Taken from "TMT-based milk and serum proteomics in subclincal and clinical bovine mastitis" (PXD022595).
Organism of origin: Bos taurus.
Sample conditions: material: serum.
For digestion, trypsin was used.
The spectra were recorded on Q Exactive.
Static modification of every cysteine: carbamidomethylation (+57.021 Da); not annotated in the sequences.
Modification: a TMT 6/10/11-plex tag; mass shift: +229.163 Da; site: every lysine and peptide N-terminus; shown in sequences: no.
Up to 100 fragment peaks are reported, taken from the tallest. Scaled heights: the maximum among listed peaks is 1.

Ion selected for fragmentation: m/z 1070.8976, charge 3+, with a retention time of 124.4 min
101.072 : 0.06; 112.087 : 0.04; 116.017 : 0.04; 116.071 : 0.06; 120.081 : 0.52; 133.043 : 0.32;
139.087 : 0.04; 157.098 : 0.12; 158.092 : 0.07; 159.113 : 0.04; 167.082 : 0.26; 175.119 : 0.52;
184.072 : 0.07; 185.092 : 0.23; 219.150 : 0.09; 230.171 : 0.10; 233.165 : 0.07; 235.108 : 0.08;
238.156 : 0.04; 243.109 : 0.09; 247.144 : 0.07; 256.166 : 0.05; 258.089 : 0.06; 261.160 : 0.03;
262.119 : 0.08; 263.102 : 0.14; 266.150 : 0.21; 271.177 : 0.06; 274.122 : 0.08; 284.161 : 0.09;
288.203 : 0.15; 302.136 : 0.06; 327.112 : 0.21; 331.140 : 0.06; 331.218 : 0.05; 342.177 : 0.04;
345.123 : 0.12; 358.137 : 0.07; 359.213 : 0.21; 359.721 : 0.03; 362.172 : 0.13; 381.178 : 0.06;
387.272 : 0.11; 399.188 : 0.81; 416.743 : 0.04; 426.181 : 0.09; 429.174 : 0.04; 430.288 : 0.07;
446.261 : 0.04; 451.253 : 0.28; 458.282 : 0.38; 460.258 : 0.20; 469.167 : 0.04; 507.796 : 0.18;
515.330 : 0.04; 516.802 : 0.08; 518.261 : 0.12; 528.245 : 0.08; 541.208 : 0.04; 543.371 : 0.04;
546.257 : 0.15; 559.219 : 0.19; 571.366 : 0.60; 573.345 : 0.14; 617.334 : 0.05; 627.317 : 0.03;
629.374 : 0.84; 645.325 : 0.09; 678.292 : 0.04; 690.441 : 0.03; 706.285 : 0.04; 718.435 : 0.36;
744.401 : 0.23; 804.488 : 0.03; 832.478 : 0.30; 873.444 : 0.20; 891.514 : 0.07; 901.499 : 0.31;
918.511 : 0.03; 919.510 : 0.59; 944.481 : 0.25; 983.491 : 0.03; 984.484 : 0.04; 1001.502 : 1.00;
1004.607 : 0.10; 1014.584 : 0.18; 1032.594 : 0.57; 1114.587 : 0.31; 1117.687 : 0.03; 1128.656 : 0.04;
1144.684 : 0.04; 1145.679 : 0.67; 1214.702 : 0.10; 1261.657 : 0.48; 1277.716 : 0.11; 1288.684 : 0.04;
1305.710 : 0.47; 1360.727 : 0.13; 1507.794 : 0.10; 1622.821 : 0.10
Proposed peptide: EVIFNSLLCPSVDFVFLGAEDGGQVLR
P(correct): 0.99
Not ruled out: none close
Chemical formula: C143[13C]4H229N34[15N]O43S; Monoisotopic mass: 3209.6634 Da; Mass error: +2.4 ppm; Cleavages seen: 23 of 26; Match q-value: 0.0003; Protein: Alpha-2-macroglobulin (A2M, Q7SIH1); Residues: 914-940; Residues whose order the peaks leave open: P10-V12
Identified fragments:
1001.50  y10
629.37  y6
399.19  int PSVD
1145.68  b8
571.37  b3
919.51  b6
1032.59  b7
120.08  F immonium
175.12  y1
1261.66  y12
1305.71  b9
458.28  b2
718.44  b4
133.04  C(cam) immonium
1114.59  y11
901.50  b6-H2O
832.48  b5
167.08  int PS-H2O
944.48  y9
185.09  int PS
744.40  y7
266.15  int PSV-H2O
327.11  int CPS-H2O
359.21  b1
873.44  y8
1014.58  b7-H2O
288.20  y2
546.26  int PSVDF
263.10  int DF
362.17  int VDF
1360.73  y13
157.10  int PS-CO
345.12  int CPS
387.27  y3
1277.72  a9
230.17  tag ion
1507.79  y14
1622.82  y15
243.11  int GGQ
284.16  int PSV
219.15  int FV-CO
645.33  int PSVDFV
235.11  int DF-CO
262.12  int FN
274.12  int LC
158.09  y1-NH3
247.14  int FV
430.29  a2
233.17  int IF-CO
891.51  a6
358.14  int DGGQ
271.18  y2-NH3
258.09  int CP
302.14  int SVD
101.07  Q immonium
331.22  a1
984.48  y10-NH3
515.33  y4
543.37  a3
342.18  int GGQV
1128.66  b8-NH3
1288.68  b9-NH3
112.09  R-NH3 immonium
261.16  int IF
1117.69  a8
690.44  a4
983.49  y10-H2O
804.49  a5